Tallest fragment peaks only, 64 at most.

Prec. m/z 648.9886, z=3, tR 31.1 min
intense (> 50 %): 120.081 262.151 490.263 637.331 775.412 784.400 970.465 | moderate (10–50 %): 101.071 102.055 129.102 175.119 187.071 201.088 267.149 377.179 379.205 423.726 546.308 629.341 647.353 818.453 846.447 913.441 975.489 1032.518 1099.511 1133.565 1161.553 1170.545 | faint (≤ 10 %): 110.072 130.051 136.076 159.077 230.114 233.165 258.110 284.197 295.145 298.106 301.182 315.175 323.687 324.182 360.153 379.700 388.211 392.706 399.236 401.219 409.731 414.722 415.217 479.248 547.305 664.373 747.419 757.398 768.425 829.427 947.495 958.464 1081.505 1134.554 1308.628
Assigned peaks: 101.071 imm(Q), 102.055 imm(E), 120.081 imm(F), 159.077 internal EG-CO, 175.119 y(1), 187.071 internal EG, 201.088 internal AE, 230.114 internal TQ, 258.110 internal AEG, 262.151 y(2), 267.149 internal FF-CO, 295.145 internal FF, 315.175 b(5)-H2O(2+), 324.182 b(5)(2+), 360.153 y(3)-NH3, 377.179 y(3), 379.205 b(6)-H2O(2+), 379.700 b(6)-NH3(2+), 388.211 b(6)(2+), 392.706 y(6)(2+), 399.236 b(3), 414.722 b(7)-H2O(2+), 415.217 b(7)-NH3(2+), 423.726 b(7)(2+), 479.248 b(8)-H2O(2+), 490.263 y(4), 546.308 b(4), 629.341 b(5)-H2O, 637.331 y(5), 647.353 b(5), 747.419 a(6), 757.398 b(6)-H2O, 775.412 b(6), 784.400 y(6), 818.453 a(7), 829.427 b(7)-NH3, 846.447 b(7), 913.441 y(7), 947.495 a(8), 958.464 b(8)-NH3, 970.465 y(8), 975.489 b(8), 1032.518 b(9), 1081.505 y(9)-H2O, 1099.511 y(9), 1133.565 a(10), 1161.553 b(10), 1170.545 y(10), 1308.628 b(11)
Shortlist:
1. LREFTQAEGEFFIDSR (confidence 0.99)
Modifications: none | Monoisotopic mass: 1943.9377 Da | Precursor mass error: +3.2 ppm | Explained intensity: 92% | From protein: Glycine--tRNA ligase (glyS, Q6M0Q7) | Position in protein: 206-221 | Protein's organism: Methanococcus maripaludis | Neutral mass: 1943.944 Da | Residues whose order the peaks leave open: L1-E3

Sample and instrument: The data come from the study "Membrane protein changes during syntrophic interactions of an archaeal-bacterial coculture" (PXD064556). Species listed for the study: Nitratidesulfovibrio vulgaris str. Hildenborough and Methanococcus maripaludis S2. Sample conditions: treatment: monoculture; material: whole cells; medium: CCMA medium, anaerobic, 37 °C; time: stationary phase. Protein digestion was performed with trypsin. Mass spectrometer Orbitrap Exploris 480, fragmentation HCD.